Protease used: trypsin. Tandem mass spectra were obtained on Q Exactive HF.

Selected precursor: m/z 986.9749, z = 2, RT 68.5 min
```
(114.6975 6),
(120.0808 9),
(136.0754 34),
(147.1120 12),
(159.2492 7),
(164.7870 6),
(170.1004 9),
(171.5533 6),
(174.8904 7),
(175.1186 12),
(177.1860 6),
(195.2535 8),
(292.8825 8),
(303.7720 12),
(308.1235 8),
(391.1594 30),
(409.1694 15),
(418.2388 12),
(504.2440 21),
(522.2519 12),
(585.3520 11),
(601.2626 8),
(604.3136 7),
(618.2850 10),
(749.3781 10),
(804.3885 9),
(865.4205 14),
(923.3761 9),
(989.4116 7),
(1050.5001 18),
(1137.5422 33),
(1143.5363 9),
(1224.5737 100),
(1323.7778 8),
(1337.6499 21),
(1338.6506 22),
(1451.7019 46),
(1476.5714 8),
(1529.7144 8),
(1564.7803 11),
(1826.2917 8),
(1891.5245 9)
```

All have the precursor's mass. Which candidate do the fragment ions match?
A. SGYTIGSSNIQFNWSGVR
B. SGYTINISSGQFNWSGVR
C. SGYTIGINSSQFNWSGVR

Option B. The b and y ions that match come to 9 for A, 14 for B and 9 for C.

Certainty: 99%
Assigned peaks: 120.0808 = immonium F; 136.0754 = immonium Y; 175.1186 = y1; 308.1235 = b3; 391.1594 = b4-H2O; 409.1694 = b4; 418.2388 = y4; 504.2440 = b5-H2O; 522.2519 = b5; 604.3136 = y5; 618.2850 = b6-H2O; 749.3781 = b7; 865.4205 = y7; 1050.5001 = y9; 1137.5422 = y10; 1224.5737 = y11; 1337.6499 = y12; 1338.6506 = y12+i; 1451.7019 = y13; 1564.7803 = y14